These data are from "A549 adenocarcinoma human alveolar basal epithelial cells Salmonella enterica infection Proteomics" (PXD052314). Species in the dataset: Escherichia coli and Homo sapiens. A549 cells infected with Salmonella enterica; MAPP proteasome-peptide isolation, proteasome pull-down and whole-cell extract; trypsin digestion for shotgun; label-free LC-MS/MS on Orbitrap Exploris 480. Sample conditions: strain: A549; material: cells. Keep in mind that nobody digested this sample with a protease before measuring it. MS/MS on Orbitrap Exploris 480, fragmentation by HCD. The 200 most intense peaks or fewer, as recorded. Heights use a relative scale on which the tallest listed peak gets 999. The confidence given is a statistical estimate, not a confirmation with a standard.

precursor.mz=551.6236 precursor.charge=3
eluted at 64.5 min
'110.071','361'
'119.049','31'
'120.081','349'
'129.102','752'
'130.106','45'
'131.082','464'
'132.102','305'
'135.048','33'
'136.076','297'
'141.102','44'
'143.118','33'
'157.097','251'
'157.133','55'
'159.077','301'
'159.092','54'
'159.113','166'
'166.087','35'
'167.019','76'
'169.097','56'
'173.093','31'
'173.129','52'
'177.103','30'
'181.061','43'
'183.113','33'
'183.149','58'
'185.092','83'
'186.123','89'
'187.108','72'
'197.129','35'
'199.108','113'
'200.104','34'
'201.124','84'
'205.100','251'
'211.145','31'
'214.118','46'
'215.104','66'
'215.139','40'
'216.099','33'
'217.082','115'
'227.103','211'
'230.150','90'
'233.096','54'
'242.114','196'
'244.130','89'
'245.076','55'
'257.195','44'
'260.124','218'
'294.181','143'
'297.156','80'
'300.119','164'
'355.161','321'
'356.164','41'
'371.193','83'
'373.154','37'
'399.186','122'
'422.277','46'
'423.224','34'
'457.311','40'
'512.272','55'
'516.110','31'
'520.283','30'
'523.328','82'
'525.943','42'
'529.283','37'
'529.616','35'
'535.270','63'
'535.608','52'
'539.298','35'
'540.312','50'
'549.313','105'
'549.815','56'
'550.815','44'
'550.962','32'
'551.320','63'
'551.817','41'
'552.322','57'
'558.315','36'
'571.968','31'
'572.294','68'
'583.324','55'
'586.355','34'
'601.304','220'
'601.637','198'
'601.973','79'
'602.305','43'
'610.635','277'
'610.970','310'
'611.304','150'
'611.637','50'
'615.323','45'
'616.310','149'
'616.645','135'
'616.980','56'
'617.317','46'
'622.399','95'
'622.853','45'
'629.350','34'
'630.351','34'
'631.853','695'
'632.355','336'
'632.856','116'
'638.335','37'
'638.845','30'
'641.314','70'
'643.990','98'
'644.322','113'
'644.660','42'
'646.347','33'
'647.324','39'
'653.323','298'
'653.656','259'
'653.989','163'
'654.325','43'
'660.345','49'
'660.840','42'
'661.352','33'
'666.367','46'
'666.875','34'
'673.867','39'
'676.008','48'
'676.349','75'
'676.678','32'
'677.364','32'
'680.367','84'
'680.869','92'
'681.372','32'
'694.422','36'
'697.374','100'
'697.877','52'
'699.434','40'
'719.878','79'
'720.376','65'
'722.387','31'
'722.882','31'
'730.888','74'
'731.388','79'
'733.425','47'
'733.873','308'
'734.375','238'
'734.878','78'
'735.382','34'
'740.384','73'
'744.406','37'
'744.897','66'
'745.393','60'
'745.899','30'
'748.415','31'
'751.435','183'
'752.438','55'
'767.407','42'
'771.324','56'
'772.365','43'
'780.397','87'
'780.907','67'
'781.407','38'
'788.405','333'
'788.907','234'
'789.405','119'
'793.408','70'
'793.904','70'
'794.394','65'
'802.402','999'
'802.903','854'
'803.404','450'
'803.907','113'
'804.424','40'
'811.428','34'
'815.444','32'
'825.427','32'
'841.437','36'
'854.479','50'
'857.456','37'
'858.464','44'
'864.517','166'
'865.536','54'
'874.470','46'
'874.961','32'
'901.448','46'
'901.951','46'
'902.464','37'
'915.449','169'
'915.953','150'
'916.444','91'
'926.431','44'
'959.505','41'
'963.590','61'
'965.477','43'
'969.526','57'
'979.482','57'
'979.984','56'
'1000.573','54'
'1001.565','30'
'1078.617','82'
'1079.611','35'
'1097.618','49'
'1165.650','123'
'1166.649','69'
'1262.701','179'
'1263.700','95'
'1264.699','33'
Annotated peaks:
166.087 → y1
294.181 → y2
422.277 → y3
523.328 → y4
622.399 → y5
751.435 → y6
864.517 → y7
963.590 → y8
1078.617 → y9
1165.650 → y10
583.324 → y10^2
1262.701 → y11
631.853 → y11^2
697.374 → y12^2
159.077 → b2
260.124 → b3
733.425 → y6-H2O
622.853 → y11-H2O^2
242.114 → b3-H2O
373.154 → b4-H2O
131.082 → a2
300.119 → int(PSD)
399.186 → int(PSDV)
457.311 → int(VTKK)
512.272 → int(PSDVL)
641.314 → int(PSDVLE)
120.081 → Imm-F
632.355 → y11^2+i
632.856 → y11^2+2i
697.877 → y12^2+i
752.438 → y6+i
1079.611 → y9+i
1166.649 → y10+i
1263.700 → y11+i
1264.699 → y11+2i
Matches:
#1 SATMPSDVLEVTKKF, confident, 99%
Mods: none
Elemental formula: C73H121N17O24S
Monoisotopic mass: 1651.8491 Da
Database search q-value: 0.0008
Order not fixed by the main ion series: S1-A2